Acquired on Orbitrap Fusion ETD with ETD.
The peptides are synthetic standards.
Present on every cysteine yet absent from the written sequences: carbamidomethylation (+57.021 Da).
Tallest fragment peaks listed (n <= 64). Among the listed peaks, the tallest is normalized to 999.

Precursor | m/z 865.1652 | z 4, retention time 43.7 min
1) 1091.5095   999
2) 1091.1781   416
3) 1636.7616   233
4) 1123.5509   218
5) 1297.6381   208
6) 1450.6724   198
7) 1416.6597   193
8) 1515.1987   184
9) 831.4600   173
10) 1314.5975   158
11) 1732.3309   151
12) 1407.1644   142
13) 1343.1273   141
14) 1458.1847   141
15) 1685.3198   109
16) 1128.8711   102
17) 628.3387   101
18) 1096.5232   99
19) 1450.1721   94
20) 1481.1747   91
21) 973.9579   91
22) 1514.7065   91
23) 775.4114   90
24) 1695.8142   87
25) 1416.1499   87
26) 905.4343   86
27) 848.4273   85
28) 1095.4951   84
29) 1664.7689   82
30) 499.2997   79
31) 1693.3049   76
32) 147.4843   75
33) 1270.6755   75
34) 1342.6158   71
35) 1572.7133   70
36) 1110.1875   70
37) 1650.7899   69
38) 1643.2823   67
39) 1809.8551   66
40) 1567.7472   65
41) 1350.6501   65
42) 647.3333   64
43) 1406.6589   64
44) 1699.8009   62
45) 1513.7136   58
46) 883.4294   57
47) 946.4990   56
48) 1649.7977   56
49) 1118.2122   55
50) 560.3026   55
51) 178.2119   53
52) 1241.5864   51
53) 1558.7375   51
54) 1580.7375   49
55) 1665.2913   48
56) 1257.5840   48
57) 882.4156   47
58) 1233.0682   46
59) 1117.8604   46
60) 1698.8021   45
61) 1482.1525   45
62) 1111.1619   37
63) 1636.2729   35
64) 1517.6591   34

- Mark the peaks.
  499.2997 [z(5)], 628.3387 [z(6)], 775.4114 [z(7)], 1649.7977 [z(14)], 882.4156 [z(15)²⁺], 1233.0682 [z(20)²⁺], 1314.5975 [z(21)²⁺], 1406.6589 [z(23)²⁺], 1450.1721 [z(24)²⁺], 1514.7065 [z(25)²⁺], 1636.2729 [z(27)²⁺], 1091.1781 [z(27)³⁺], 1128.8711 [z(28)³⁺], 560.3026 [c(5)], 647.3333 [c(6)], 831.4600 [c(8)], 1270.6755 [c(11)], 1567.7472 [c(13)], 1695.8142 [c(14)], 848.4273 [c(14)²⁺], 1809.8551 [c(15)], 905.4343 [c(15)²⁺], 973.9579 [c(16)²⁺], 1257.5840 [c(20)²⁺], 1342.6158 [c(22)²⁺], 1416.1499 [c(23)²⁺], 1664.7689 [c(28)²⁺], 1110.1875 [c(28)³⁺], 1650.7899 [z(14)+H], 1091.5095 [z(27)³⁺ iso1], 1343.1273 [c(22)²⁺ iso1], 1407.1644 [z(23)²⁺ iso1], 1416.6597 [c(23)²⁺ iso1], 1450.6724 [z(24)²⁺ iso1], 1515.1987 [z(25)²⁺ iso1]

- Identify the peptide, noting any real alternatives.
  1) GLKDESLAYIYHCQNHYFCPIGFEATPVK: high

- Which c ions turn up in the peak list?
  c5, c6, c8, c11, c13, c14, c15, c16, c20, c22, c23 and c28.

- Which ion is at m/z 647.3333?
  The ion observed at m/z 647.3333 is c(6). It represents the first 6 residues (GLKDES), charge 1+.